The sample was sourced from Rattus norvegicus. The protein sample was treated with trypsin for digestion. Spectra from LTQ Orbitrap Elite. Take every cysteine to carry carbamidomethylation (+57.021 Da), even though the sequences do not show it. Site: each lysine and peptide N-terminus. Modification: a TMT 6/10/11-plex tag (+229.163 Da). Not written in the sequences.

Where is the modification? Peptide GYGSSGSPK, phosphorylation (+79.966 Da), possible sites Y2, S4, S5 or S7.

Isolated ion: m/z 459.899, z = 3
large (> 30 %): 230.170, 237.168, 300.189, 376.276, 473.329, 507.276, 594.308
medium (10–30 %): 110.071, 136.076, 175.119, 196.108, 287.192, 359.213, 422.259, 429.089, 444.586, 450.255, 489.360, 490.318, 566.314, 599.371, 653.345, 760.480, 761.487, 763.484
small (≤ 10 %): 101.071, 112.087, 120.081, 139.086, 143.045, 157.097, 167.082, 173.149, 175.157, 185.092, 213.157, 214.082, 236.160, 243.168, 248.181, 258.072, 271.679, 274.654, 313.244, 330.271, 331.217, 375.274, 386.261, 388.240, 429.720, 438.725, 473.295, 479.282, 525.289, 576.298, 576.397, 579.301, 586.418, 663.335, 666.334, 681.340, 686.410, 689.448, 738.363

S7 accounts for b5 at 681.340 and b6 at 738.363, which S5 cannot do. Compatible with b4 at 594.308, b5 at 681.340 and b6 at 738.363: S7. Not compatible: S4. A modification at S7 accounts for b2 at 450.255, b3 at 507.276 and b4 at 594.308, whereas one at Y2 does not. The site is S7: GYGSSGS[Phospho]PK.

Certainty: very strong
Explained peaks:
376.276	y1
473.329	y2
237.168	y2(2+)
287.192	b1
450.255	b2
507.276	b3
594.308	b4
681.340	b5
738.363	b6
271.679	y3-H3PO4(2+)
599.371	y4-H3PO4
300.189	y4-H3PO4(2+)
686.410	y5-H3PO4
576.298	b4-H2O
663.335	b5-H2O
422.259	a2
479.282	a3
566.314	a4
653.345	a5
136.076	Imm-Y
230.170	cleaved tag